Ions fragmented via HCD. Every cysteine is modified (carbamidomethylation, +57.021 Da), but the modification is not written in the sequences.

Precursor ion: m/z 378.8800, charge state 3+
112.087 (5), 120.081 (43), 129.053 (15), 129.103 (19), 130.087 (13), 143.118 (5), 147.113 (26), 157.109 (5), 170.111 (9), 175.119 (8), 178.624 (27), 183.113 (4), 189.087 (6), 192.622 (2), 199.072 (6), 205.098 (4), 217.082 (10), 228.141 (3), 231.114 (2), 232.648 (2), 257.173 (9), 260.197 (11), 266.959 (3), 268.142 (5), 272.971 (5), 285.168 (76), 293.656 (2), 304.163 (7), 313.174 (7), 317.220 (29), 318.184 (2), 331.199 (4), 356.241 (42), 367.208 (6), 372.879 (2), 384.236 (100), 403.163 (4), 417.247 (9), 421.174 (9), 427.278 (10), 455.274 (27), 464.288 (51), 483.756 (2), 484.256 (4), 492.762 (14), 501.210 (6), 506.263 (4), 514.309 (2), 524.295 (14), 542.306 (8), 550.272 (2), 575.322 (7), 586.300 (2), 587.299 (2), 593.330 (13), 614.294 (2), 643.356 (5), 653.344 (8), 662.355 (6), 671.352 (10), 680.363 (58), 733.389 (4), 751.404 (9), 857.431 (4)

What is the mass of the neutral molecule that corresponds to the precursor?
The neutral mass is 1133.618 Da, from (m/z − 1.00728) × 3.

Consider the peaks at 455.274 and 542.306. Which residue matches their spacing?
They sit 87.032 apart, and that matches serine (S) (residue mass 87.032).

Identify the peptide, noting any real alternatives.
RQVASEFGLK (90%)

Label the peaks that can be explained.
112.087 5 imm(R-NH3)
120.081 43 imm(F)
129.053 15 n/a
129.103 19 y1-H2O
130.087 13 y1-NH3
143.118 5 n/a
147.113 26 y1
157.109 5 n/a
170.111 9 n/a
175.119 8 n/a
178.624 27 n/a
183.113 4 n/a
189.087 6 int(SE-CO)
192.622 2 b3 2+
199.072 6 int(SE-H2O)
205.098 4 int(FG)
217.082 10 int(SE)
228.141 3 b4 2+
231.114 2 n/a
232.648 2 y4 2+
257.173 9 a2
260.197 11 y2
266.959 3 n/a
268.142 5 b2-NH3
272.971 5 n/a
285.168 76 b2
293.656 2 n/a
304.163 7 n/a
313.174 7 n/a
317.220 29 y3
318.184 2 int(FGL)
331.199 4 n/a
356.241 42 a3
367.208 6 b3-NH3
372.879 2 p-H2O 3+
384.236 100 b3
403.163 4 n/a
417.247 9 n/a
421.174 9 int(SEFG)
427.278 10 a4
455.274 27 b4
464.288 51 y4
483.756 2 n/a
484.256 4 n/a
492.762 14 n/a
501.210 6 n/a
506.263 4 n/a
514.309 2 a5
524.295 14 b5-H2O
542.306 8 b5
550.272 2 n/a
575.322 7 y5-H2O
586.300 2 n/a
587.299 2 n/a
593.330 13 y5
614.294 2 n/a
643.356 5 a6
653.344 8 b6-H2O
662.355 6 y6-H2O
671.352 10 b6
680.363 58 y6
733.389 4 y7-H2O
751.404 9 y7
857.431 4 b8-H2O

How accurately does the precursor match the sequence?
Against the calculated m/z of 378.8804, the error is -1.0 ppm.

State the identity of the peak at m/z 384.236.
The signal at m/z 384.236 is annotated b3: the first 3 residues (RQV), charge 1+.